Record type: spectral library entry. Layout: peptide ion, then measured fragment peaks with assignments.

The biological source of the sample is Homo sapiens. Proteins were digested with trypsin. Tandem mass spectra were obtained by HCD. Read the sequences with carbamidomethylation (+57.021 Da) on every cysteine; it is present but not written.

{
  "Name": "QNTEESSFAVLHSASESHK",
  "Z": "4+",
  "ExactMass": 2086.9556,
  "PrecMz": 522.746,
  "peak_mz": [147.112, 159.113, 161.091, 166.086, 171.076, 171.112, 175.118, 181.060, 185.165, 187.107, 189.086, 191.117, 201.123, 203.102, 207.113, 213.086, 213.123, 219.112, 225.098, 226.081, 231.096, 234.144, 235.107, 240.134, 243.108, 251.149, 258.144, 265.154, 276.154, 284.171, 288.202, 300.118, 306.144, 309.118, 311.208, 318.128, 318.181, 326.146, 327.128, 329.217, 339.202, 344.160, 352.186, 357.213, 360.139, 370.646, 371.202, 389.240, 397.219, 421.256, 432.701, 438.161, 441.705, 455.186, 456.175, 457.172, 473.199, 474.193, 489.241, 498.250, 502.322, 514.286, 515.278, 538.777, 547.782, 574.302, 574.796, 583.300, 584.226, 585.216, 587.278, 587.366, 602.238, 630.233, 631.363, 632.354, 653.245, 656.836, 658.319, 659.312, 671.260, 691.350, 700.352, 716.408, 727.334, 730.432, 740.281, 741.265, 743.864, 745.342, 758.294, 776.307, 802.447, 841.463, 845.451, 859.475, 864.399, 882.407, 916.487, 995.490],
  "RelativeIntensity": [24, 15, 23, 6, 18, 20, 14, 10, 6, 20, 24, 7, 8, 8, 21, 7, 9, 16, 17, 10, 13, 18, 10, 37, 11, 15, 22, 8, 8, 9, 12, 18, 9, 12, 14, 8, 8, 8, 17, 15, 36, 6, 7, 10, 7, 6, 12, 19, 7, 6, 20, 16, 47, 16, 13, 7, 16, 7, 12, 33, 12, 22, 28, 8, 36, 14, 12, 100, 15, 9, 14, 8, 18, 8, 30, 6, 11, 34, 18, 8, 16, 6, 16, 10, 9, 55, 17, 8, 9, 53, 16, 6, 9, 9, 26, 84, 10, 42, 42, 21],
  "assignment": ["y1", "", "", "", "", "int(AV)", "", "", "", "", "", "int(FA-CO)", "", "int(TE-CO)", "int(SF-CO)", "int(TE-H2O)", "", "int(FA)", "b2-H2O", "b2-NH3", "int(TE)", "", "int(SF)", "", "b2", "int(LH)", "", "", "", "y2", "", "", "int(SFA)", "", "", "", "int(FAV)", "b3-H2O", "b3-NH3", "", "", "b3", "", "", "int(TEE)", "", "y3", "", "", "int(AVLH)", "y8-H2O++", "", "y8++", "b4-H2O", "b4-NH3", "", "b4", "", "y9-H2O++", "y9++", "", "", "", "y10-H2O++", "y10++", "y11-H2O++", "y11-NH3++", "y11++", "b5-H2O", "b5-NH3", "y5", "", "b5", "", "", "", "", "y12++", "y6", "", "b6-H2O", "y13-H2O++", "y13++", "", "y7-H2O", "", "", "", "y14++", "y7", "b7-H2O", "b7", "", "", "", "", "y8-H2O", "y8", "", "y9"]
}
Posterior probability: 0.99

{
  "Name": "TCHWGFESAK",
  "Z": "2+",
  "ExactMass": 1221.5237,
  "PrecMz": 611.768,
  "peak_mz": [85.084, 86.097, 98.097, 101.071, 101.107, 102.055, 110.071, 119.081, 120.081, 129.065, 129.102, 130.065, 130.086, 136.076, 138.066, 139.050, 141.066, 145.096, 147.112, 157.133, 159.076, 159.091, 175.118, 185.128, 195.112, 199.180, 200.139, 201.123, 213.123, 217.081, 218.149, 223.156, 225.159, 226.154, 227.048, 228.133, 234.090, 242.186, 244.165, 246.098, 251.148, 262.085, 270.101, 279.134, 282.143, 286.140, 288.202, 290.123, 296.150, 298.096, 305.182, 308.135, 324.145, 339.164, 355.069, 359.192, 371.228, 381.127, 384.187, 399.143, 434.224, 472.223, 481.229, 518.291, 528.226, 552.729, 557.229, 561.246, 581.285, 585.236, 585.747, 589.749, 593.284, 602.762, 613.725, 619.336, 638.311, 657.273, 734.367, 754.303, 797.336, 806.373, 815.349, 816.348, 824.244, 824.391, 850.401, 863.387, 864.376, 918.355, 920.427, 943.431, 961.450, 976.464, 978.445, 979.426, 1007.456, 1008.452, 1077.453, 1107.480],
  "RelativeIntensity": [2, 42, 5, 2, 2, 8, 73, 36, 13, 9, 100, 5, 22, 10, 5, 2, 2, 2, 43, 8, 2, 2, 10, 11, 5, 2, 5, 2, 7, 2, 12, 3, 2, 10, 5, 2, 7, 6, 69, 4, 2, 16, 2, 2, 3, 2, 6, 10, 6, 7, 18, 15, 11, 2, 2, 2, 2, 2, 4, 29, 5, 3, 56, 4, 2, 2, 6, 10, 5, 10, 2, 2, 2, 2, 5, 6, 44, 4, 9, 2, 2, 2, 2, 2, 2, 45, 2, 5, 4, 3, 6, 2, 29, 10, 8, 7, 5, 6, 2, 2],
  "assignment": ["", "", "", "", "K immonium", "E immonium", "H immonium", "", "F immonium", "", "y1-H2O", "", "y1-NH3", "", "", "", "int(SA-H2O)", "", "y1", "", "int(SA)", "W immonium", "", "", "", "", "y2-H2O", "y2-NH3", "", "int(ES)", "y2", "", "", "", "", "", "a2", "", "", "", "", "b2", "int(CH-CO)", "", "y5-H2O++", "", "", "", "int(HW-CO)", "int(CH)", "y3", "", "int(HW)", "", "", "", "", "", "", "b3", "y4", "y8-H2O++", "y8++", "", "", "y9-NH3++", "", "y9++", "y5", "", "", "", "", "parent-H2O++", "", "", "y6", "", "", "", "", "y7-H2O", "", "", "", "y7", "", "", "", "b7", "", "y8-H2O", "y8", "", "", "", "", "", "", ""]
}
Posterior probability: 0.99

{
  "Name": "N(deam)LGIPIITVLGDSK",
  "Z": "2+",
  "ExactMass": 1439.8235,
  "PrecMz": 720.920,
  "peak_mz": [102.055, 120.081, 129.102, 130.086, 132.101, 136.076, 143.118, 147.113, 149.023, 171.112, 175.118, 183.113, 183.148, 199.180, 201.123, 211.144, 212.102, 213.086, 214.623, 215.744, 217.136, 225.159, 226.117, 229.118, 234.144, 243.133, 245.129, 248.160, 252.134, 286.139, 286.172, 296.195, 297.181, 298.176, 326.170, 341.214, 342.324, 353.216, 365.216, 371.227, 399.222, 406.190, 407.266, 423.717, 425.273, 425.718, 453.208, 455.213, 457.223, 506.332, 519.275, 521.809, 522.805, 553.203, 554.284, 616.314, 617.779, 618.341, 637.422, 644.368, 742.911, 772.450, 798.451, 809.467, 832.471, 885.550, 1024.609, 1042.613, 1044.599, 1085.434],
  "RelativeIntensity": [2, 15, 14, 4, 3, 4, 18, 5, 2, 8, 3, 7, 17, 3, 42, 17, 3, 3, 2, 2, 4, 4, 3, 38, 4, 3, 3, 9, 2, 100, 5, 3, 3, 8, 11, 3, 3, 5, 3, 36, 5, 4, 3, 2, 3, 3, 3, 11, 3, 8, 13, 11, 3, 3, 3, 2, 3, 5, 3, 5, 3, 3, 3, 3, 12, 4, 3, 96, 12, 3],
  "assignment": ["", "", "y1-H2O", "y1-NH3", "", "", "int(LG-CO)", "y1", "", "int(LG)", "", "", "int(IP-CO)", "", "a2", "int(IP)", "", "", "", "", "", "", "", "b2", "y2", "", "", "", "", "b3", "", "", "", "", "", "", "", "", "", "a4", "b4", "y4", "", "", "int(PIIT)", "", "", "", "", "", "y5", "y10++", "", "", "", "", "", "y6", "int(PIITVL)", "", "", "", "", "", "y8", "", "y10-H2O", "y10", "", ""]
}
Posterior probability: 0.99